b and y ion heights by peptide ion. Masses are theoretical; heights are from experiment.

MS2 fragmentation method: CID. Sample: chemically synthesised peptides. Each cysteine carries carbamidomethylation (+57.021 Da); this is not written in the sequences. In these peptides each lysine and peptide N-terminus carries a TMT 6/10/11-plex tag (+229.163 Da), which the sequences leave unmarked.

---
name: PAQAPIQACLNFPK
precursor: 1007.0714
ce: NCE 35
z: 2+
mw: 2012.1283
productMz: [327.223,376.276,398.260,473.328,526.319,597.356,603.829,620.397,660.371,694.409,708.897,734.440,744.416,807.493,808.445,843.964,847.524,935.551,1078.592,1166.619,1206.650,1279.703,1319.734,1393.746,1416.787,1487.824,1540.814,1615.883,1637.867,1686.920]
I: [2,27,13,91,53,65,2,22,1,7,1,31,4,17,9,13,22,36,20,15,14,15,3,38,100,36,83,10,10,3]
ion: ["b(1)","y(1)","b(2)","y(2)","b(3)","b(4)","y(8)^2","y(3)","y(9)^2","b(5)","y(10)^2","y(4)","y(11)^2","b(6)","y(12)^2","y(13)^2","y(5)","b(7)","y(7)","b(9)","y(8)","b(10)","y(9)","b(11)","y(10)","y(11)","b(12)","y(12)","b(13)","y(13)"]

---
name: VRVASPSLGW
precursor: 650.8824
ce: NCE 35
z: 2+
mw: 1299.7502
productMz: [205.097,262.119,329.239,371.742,375.203,420.269,462.235,463.785,485.340,486.767,520.327,548.837,559.287,584.408,655.445,742.477,839.530,926.562,972.526,1039.646,1096.668]
I: [7,17,3,6,4,4,1,46,6,1,59,100,20,5,9,22,1,29,6,27,24]
ion: ["y(1)","y(2)","b(1)","b(5)^2","y(3)","b(6)^2","y(4)","b(7)^2","b(2)","y(9)^2","b(8)^2","b(9)^2","y(5)","b(3)","b(4)","b(5)","b(6)","b(7)","y(9)","b(8)","b(9)"]

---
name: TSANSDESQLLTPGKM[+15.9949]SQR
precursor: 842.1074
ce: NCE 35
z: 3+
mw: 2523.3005
productMz: [524.792,795.945,805.389,860.467,934.432,1048.577,1149.625,1262.606]
I: [33,33,100,67,67,67,100,33]
ion: ["y(7)^2","y(12)^2","b(6)","y(13)^2","b(7)","y(7)","y(8)","b(10)"]

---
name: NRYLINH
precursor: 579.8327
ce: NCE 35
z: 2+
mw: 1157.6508
productMz: [248.648,270.120,344.213,383.204,388.734,445.276,496.288,500.314,502.298,659.351,776.462,815.452,889.546,1003.589]
I: [8,21,4,8,17,46,8,17,100,12,21,8,50,92]
ion: ["y(4)^2","y(2)","b(1)","y(3)","b(4)^2","b(5)^2","y(4)","b(2)","b(6)^2","y(5)","b(4)","y(6)","b(5)","b(6)"]

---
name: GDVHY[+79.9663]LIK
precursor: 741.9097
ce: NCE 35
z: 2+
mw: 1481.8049
productMz: [287.192,376.276,402.219,489.360,491.770,497.733,501.287,541.304,598.818,602.444,638.346,845.474,881.376,982.532,994.460,1081.601,1107.544,1196.628]
I: [4,47,100,24,7,6,28,4,2,26,30,25,12,29,18,64,30,2]
ion: ["b(1)","y(1)","b(2)","y(2)","y(5)^2","b(6)^2","b(3)","y(6)^2","y(7)^2","y(3)","b(4)","y(4)","b(5)","y(5)","b(6)","y(6)","b(7)","y(7)"]